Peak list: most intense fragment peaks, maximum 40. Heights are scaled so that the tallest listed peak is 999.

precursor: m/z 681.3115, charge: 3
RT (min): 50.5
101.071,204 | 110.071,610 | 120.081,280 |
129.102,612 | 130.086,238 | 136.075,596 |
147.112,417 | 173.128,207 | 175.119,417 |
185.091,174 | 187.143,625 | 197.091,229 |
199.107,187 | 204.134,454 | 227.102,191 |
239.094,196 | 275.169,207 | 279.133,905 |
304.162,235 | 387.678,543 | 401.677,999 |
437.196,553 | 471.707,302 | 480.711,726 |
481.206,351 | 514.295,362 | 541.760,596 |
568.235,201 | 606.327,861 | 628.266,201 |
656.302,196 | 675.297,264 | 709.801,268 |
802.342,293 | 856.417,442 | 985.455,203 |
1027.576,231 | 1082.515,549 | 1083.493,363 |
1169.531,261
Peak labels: 147.112 is y_1 | 204.134 is y_2 | 275.169 is y_3 | 606.327 is y_6 | 856.417 is y_8 | 985.455 is y_9 | 1082.515 is y_10 | 541.760 is y_10^2 | 1169.531 is y_11 | 481.206 is b_4 | 568.235 is b_5 | 802.342 is b_7 | 401.677 is b_7^2 | 437.196 is b_8^2 | 480.711 is b_9^2 | 129.102 is y_1-H2O | 130.086 is y_1-NH3 | 197.091 is b_2-H2O | 471.707 is b_9-H2O^2 | 628.266 is b_12-H2O^2 | 709.801 is b_13-H2O^2 | 185.091 is SP internal | 199.107 is PE-CO internal | 227.102 is PE internal | 110.071 is imm(H) | 120.081 is imm(F) | 136.075 is imm(Y)
Assignment: [Acetyl]-TAEHSPHASPESYPSFAGK
Estimated probability: 0.99
Calculated monoisotopic mass: 2040.9177 Da; Error: -2.5 ppm; Intensity explained: 70%; Backbone bonds with an ion: 11 of 18; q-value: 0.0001; Observed mass: 2040.913 Da; Residues the ladder does not order: T1-H4, P6-H7, S12-Y13, P14-F16

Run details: This sample is of Marchantia polymorpha origin. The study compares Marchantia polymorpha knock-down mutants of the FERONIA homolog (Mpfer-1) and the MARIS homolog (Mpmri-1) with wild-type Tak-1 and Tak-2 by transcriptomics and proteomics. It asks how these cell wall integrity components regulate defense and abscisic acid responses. Experimental condition: run type: fraction series; material: thallus with rhizoids; pooled conditions: Tak-1, Tak-2, Mpfer-1, Mpmri-1; extract: strong cation exchange fractionation; fraction: SCX fraction 7. The protein sample was treated with trypsin for digestion. Instrument and fragmentation method: Q Exactive Plus, HCD.